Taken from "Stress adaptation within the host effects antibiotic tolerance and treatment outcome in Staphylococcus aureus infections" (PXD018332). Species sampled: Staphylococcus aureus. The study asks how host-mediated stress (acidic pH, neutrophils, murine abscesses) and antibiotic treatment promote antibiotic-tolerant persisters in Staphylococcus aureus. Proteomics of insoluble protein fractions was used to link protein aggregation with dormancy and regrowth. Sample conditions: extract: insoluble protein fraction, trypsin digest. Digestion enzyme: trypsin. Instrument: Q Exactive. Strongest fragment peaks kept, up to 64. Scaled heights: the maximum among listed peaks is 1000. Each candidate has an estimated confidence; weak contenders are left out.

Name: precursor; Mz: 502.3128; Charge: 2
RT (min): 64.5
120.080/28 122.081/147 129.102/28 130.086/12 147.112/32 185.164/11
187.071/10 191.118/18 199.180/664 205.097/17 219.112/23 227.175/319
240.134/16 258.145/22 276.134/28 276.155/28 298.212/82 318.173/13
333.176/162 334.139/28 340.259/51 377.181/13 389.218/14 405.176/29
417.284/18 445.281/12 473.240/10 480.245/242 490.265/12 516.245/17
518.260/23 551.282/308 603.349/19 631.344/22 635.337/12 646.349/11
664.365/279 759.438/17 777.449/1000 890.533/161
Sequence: IILLAFGEK
Confidence: almost certain, 99%
Close rivals: none in contention
Modified residues: none
Molecular formula: C49H82N10O12
Monoisotopic mass: 1002.6114 Da
Error: -0.3 ppm
Share of listed intensity explained: 92%
Marked peaks:
ion	m/z
y(1)	147.112
y(2)	276.155
y(3)	333.176
y(4)	480.245
y(5)	551.282
y(6)	664.365
y(7)	777.449
y(8)	890.533
b(2)	227.175
b(3)	340.259
y(1)-H2O	129.102
y(1)-NH3	130.086
y(2)-H2O	258.145
y(6)-H2O	646.349
y(7)-H2O	759.438
a(2)	199.180
int(GE)	187.071
int(AF-CO)	191.118
int(FG)	205.097
int(AF)	219.112
int(AFG)	276.134
int(LLA)	298.212
int(FGE)	334.139
int(LAFG)	389.218
int(AFGE)	405.176
int(LLAF)	445.281
imm F	120.080